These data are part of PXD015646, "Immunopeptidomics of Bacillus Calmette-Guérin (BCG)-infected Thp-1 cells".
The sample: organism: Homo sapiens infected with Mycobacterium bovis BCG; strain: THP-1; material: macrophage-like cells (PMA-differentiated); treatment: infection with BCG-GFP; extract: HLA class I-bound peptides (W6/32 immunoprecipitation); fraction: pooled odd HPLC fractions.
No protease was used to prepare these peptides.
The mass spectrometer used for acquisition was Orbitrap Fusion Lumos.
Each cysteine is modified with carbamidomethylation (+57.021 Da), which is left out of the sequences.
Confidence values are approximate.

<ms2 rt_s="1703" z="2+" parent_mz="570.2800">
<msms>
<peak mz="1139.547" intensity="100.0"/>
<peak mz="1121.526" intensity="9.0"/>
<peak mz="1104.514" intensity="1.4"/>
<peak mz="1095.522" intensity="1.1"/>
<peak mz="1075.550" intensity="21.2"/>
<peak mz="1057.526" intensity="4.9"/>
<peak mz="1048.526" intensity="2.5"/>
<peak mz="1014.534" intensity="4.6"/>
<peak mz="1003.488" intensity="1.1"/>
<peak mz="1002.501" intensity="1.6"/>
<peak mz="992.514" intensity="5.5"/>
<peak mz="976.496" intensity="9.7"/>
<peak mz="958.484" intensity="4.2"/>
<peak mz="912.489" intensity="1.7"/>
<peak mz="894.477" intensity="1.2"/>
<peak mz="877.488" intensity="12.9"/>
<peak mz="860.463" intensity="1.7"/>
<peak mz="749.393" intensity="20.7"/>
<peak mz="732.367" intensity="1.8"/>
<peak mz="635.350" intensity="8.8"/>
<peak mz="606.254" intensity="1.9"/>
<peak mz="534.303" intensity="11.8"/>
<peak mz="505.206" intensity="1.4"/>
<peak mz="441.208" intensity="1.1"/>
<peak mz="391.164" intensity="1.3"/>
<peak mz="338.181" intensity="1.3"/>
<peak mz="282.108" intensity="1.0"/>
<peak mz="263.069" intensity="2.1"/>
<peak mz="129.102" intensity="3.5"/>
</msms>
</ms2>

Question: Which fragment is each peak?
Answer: 338.181 y2; 534.303 y4; 635.350 y5; 749.393 y6; 877.488 y7; 992.514 y8; 263.069 b2; 391.164 b3; 505.206 b4; 606.254 b5; 958.484 b8; 732.367 y6-NH3; 860.463 y7-NH3; 441.208 b4-CH4SO; 894.477 b8-CH4SO; 1139.547 precursor

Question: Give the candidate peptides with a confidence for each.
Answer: M[Oxidation]DKNTPVRY
Estimated confidence: very strong